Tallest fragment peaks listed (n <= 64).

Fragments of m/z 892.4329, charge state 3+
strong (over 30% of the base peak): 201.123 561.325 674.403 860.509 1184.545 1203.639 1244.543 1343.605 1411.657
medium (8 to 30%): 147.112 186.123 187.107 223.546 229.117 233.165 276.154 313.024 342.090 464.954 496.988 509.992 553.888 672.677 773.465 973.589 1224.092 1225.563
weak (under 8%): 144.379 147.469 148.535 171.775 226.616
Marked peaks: y1 +K at 147.112; y2 +E at 276.154; y5 +SVV at 561.325; y6 +I at 674.403; y7 +V at 773.465; y8 +S at 860.509; y9 +I at 973.589; y11 +DD at 1203.639; y22^2 at 1224.092; b2 +DI at 229.117; b11 at 1244.543; b12 +V at 1343.605; a2 at 201.123; SV internal at 187.107
Top hit: DISDNADRLEDVEDDISVISVVEK
How sure: 0.90
Modified residues: none
Formula: C111H183N29O47
Calculated monoisotopic mass: 2674.2821 Da
Explained intensity: 67%
Bond coverage: 11 of 23
Protein: PR domain zinc finger protein 1 (PRDM1, O75626)
Position in protein: 734-757
Taxon: Homo sapiens
Neutral mass: 2674.277 Da
Order not shown by the fragments: D1-I2, S3-D11, S20-V22

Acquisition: The sample was prepared from Homo sapiens. Fragmentation technique: HCD.